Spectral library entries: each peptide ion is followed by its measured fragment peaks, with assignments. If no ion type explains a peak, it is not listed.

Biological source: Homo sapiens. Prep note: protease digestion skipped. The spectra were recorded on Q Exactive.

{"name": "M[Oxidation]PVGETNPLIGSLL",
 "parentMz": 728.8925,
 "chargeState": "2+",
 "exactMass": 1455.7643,
 "x": [173.128,183.150,201.124,211.144,240.134,245.186,258.145,344.164,371.228,389.239,530.228,598.284,631.276,681.316,745.318,842.370,891.454,927.466,937.447,938.437,955.456,1004.537,1050.529,1068.543,1194.583,1212.587],
 "ab": [2,3,4,2,15,10,4,2,4,2,2,3,2,3,100,55,6,14,4,4,77,4,3,15,21,2],
 "label": ["int SL-CO","int PL-CO","int SL","int PL","int IGS-H2O","y2","int IGS","b3","y4-H2O","y4","b5","int PVGETN","b6","b7-CH4SO","b7","b8","b9-CH4SO","a9","b9-H2O","b9-NH3","b9","b10-CH4SO","b10-H2O","b10","b12-H2O","b12"]}
Estimated probability: 98%

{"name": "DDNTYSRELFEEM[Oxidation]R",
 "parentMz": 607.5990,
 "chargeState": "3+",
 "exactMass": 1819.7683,
 "x": [120.079,136.076,203.067,231.061,258.156,322.154,387.198,428.141,446.152,451.197,516.242,580.238,663.310,727.308,969.425,981.389,1094.471,1148.568,1311.634,1375.629,1412.680,1458.682,1476.683,1526.723,1573.697,1590.718],
 "ab": [22,26,26,25,13,11,8,7,7,16,19,30,39,44,8,24,12,40,84,98,63,10,76,100,44,55],
 "label": ["imm. F","imm. Y","a2","b2","y2-CH4SO","y2","y3-CH4SO","b4-H2O","b4","y3","y4-CH4SO","y4","y5-CH4SO","y5","y7","b8","b9","y9-CH4SO","y10-CH4SO","y10","y11-CH4SO","y11-H2O","y11","y12-CH4SO","y12-NH3","y12"]}
Estimated probability: 99%